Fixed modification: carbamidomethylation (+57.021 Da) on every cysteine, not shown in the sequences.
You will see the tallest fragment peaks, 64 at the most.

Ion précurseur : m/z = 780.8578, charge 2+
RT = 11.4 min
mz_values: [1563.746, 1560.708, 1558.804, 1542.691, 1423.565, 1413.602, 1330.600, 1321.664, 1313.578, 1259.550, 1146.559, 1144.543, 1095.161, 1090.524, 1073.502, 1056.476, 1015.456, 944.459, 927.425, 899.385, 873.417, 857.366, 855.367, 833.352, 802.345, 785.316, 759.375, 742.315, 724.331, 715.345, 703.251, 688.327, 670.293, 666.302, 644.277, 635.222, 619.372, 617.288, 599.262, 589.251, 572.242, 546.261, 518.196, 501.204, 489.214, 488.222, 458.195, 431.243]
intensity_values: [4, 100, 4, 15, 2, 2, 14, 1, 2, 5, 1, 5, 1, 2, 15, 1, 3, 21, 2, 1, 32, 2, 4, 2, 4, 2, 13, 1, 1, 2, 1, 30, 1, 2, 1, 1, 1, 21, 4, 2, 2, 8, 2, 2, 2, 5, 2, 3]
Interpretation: MVADAEANAAADQQR 0.99
Molecular formula: C61H101N21O25S
Backbone bonds with an ion: 12 of 14
Peak identities:
431.243	y3
488.222	b5
546.261	y4
617.288	y5
670.293	b7-H2O
688.327	y6
715.345	y14^2+
759.375	y7
785.316	b8-NH3
802.345	b8
855.367	b9-H2O
873.417	y8
927.425	y9-NH3
944.459	y9
1015.456	b11
1056.476	y10-NH3
1073.502	y10
1144.543	y11
1259.550	y12
1313.578	y13-NH3
1330.600	y13
1560.708	parent

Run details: The sample was obtained from Phytophthora nicotianae. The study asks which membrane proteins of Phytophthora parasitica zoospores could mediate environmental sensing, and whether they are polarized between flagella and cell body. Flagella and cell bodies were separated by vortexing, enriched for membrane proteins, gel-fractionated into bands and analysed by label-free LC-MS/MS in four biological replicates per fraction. Recorded for this sample: material: zoospore flagella membrane fraction; time: zoospore stage; medium: V8 liquid medium, then 2% water agar for 7 days, zoospores released in water; extract: membrane-enriched (Mem-PER), SDS-PAGE gel band in-gel tryptic digest. Protein cleavage by trypsin. The instrument was timsTOF Pro.